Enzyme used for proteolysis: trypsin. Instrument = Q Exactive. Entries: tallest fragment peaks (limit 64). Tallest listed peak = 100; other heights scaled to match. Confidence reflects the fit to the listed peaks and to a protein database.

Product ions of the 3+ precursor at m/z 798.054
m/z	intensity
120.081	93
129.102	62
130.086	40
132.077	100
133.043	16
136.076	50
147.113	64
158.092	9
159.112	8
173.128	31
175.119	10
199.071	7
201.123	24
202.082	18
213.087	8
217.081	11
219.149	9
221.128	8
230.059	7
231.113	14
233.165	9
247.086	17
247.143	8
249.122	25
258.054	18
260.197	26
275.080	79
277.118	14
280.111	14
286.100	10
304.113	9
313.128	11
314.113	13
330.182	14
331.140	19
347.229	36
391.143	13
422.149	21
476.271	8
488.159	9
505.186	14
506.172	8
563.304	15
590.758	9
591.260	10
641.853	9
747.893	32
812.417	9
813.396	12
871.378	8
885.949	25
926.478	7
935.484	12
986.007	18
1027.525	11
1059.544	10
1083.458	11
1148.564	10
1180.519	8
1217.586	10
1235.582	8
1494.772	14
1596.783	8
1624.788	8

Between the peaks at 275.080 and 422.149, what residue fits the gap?
Observed difference: 147.069. Matching residue: phenylalanine (F). Residue mass: 147.068.

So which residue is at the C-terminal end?
K (lysine).

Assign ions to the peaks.
147.11: y1 +K; 260.20: y2 +L; 347.23: y3 +S; 476.27: y4 +E; 563.30: y5 +S; 813.40: y7 +SY; 926.48: y8 +L; 1027.53: y9 +T; 641.85: y11++ +RV; 1494.77: y13 +PD; 747.89: y13++; 812.42: y14++ +E; 885.95: y15++ +F; 935.48: y16++ +V; 986.01: y17++ +T; 1059.54: y18++ +F; 275.08: b2 +NC[+57.0215]; 422.15: b3 +F; 129.10: y1-H2O; 130.09: y1-NH3; 258.05: b2-NH3; 505.19: b4-H2O; 506.17: b4-NH3; 247.09: a2; 173.13: TV-CO internal; 199.07: SE-H2O internal; 201.12: TV internal; 213.09: PD internal; 217.08: SE internal; 219.15: VF-CO internal; 221.13: FT-CO internal; 231.11: FT-H2O internal; 247.14: VF internal; 249.12: FT internal; 277.12: FE internal; 304.11: SES internal; 120.08: imm. F; 133.04: imm. C(cam); 136.08: imm. Y

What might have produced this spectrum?
NC[+57.0215]FTVFEPDRVTLSYSESLK, 99%

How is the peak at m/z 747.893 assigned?
For m/z 747.893, the assignment is y13++: the last 13 residues (PDRVTLSYSESLK), charge 2+.